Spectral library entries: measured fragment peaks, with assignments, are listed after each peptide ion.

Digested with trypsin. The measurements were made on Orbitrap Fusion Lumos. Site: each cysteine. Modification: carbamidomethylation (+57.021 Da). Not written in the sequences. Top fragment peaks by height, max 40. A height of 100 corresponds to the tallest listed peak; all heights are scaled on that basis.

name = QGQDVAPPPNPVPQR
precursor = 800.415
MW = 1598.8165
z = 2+
- [101.0710,3] a1
- [168.0765,2] b2-18
- [175.1189,2] y1
- [186.0866,2] b2
- [187.1071,2]
- [200.1022,2]
- [260.1057,2]
- [272.1716,2]
- [291.1655,4]
- [296.1340,2] b3-18
- [297.1187,8] b3-17
- [301.1146,2] internal-GQD
- [313.1484,11]
- [383.2059,3] y3-17
- [390.2350,4]
- [395.1208,2]
- [400.2295,8] y3
- [406.2077,3] internal-PPPN
- [411.1603,6] b4-18
- [412.1468,14] b4-17
- [412.2189,8]
- [429.1734,4] b4
- [483.2210,5]
- [510.2300,3] b5-18
- [511.2109,4] b5-17
- [511.2883,2]
- [581.2634,5] b6-18
- [596.3486,6] y5
- [599.2765,2] b6
- [602.3284,2] internal-PPPNPV
- [617.3571,2]
- [807.4440,6] y7
- [887.4742,2] y8-17
- [904.4978,20] y8
- [984.5338,5]
- [1001.5497,100] y9
- [1072.5874,29] y10
- [1171.6526,6] y11
- [1286.6886,4] y12
- [1581.8188,4]
Match confidence: very strong, 99%

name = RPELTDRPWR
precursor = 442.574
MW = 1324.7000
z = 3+
- [112.0861,3] imm(R-17)
- [129.1014,3]
- [130.0855,2]
- [131.0806,3]
- [136.0748,3]
- [147.1123,5]
- [157.1080,2] y1-18
- [159.0755,3]
- [175.1184,9] y1
- [227.1018,3] internal-PE
- [229.6275,3] y3^2
- [254.1604,3] b2
- [311.1758,2]
- [361.1955,2] y2
- [383.2020,8] b3
- [404.2490,4]
- [458.2493,14] y3
- [496.2883,5] b4
- [567.3132,3]
- [576.7958,5] y9-17^2
- [597.3262,8] b5
- [614.3503,22] y4
- [624.3293,15]
- [695.3337,3] b6-17
- [712.3584,13] b6
- [725.3819,8]
- [776.3922,8]
- [812.4104,2] y6-18
- [813.4053,3] y6-17
- [814.3954,2]
- [868.4578,4] b7
- [943.5114,8] y7
- [1072.5540,6] y8
- [1123.5966,5]
- [1169.6016,32] y9
- [1266.6550,14]
- [1281.6833,5]
- [1290.6716,3]
- [1308.6809,25]
- [1325.7030,100] precursor
Match confidence: very strong, 99%